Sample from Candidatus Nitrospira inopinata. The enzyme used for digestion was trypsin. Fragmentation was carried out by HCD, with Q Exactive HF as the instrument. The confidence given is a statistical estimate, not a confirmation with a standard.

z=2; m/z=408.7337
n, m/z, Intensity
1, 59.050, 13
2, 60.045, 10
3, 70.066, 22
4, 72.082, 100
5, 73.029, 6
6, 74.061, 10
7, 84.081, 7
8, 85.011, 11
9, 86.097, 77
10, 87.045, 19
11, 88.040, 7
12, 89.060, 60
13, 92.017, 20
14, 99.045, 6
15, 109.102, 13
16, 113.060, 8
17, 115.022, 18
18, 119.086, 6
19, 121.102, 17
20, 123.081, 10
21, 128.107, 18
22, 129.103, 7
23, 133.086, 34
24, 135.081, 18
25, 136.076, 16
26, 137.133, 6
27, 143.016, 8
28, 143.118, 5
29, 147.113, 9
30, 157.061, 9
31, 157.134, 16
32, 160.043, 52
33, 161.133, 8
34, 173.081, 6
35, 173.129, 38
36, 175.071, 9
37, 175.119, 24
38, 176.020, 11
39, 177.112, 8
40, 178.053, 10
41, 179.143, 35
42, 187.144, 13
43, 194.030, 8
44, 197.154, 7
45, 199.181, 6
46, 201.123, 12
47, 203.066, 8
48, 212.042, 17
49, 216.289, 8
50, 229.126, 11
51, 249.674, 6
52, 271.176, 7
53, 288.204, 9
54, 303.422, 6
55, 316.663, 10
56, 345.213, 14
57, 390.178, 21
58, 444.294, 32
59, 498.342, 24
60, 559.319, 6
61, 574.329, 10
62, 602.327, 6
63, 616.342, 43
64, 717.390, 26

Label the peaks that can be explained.
y1 +R: 175.119
y2 +L: 288.204
y4 +GV: 444.294
y5 +D: 559.319
y6 +G: 616.342
y7 +T: 717.390
b2 +VT: 201.123
y2-NH3: 271.176
a2: 173.129
immonium V: 72.082
immonium T: 74.061
immonium L/I: 86.097
immonium D: 88.040

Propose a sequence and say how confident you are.
VTGDGVLR
ID confidence: confident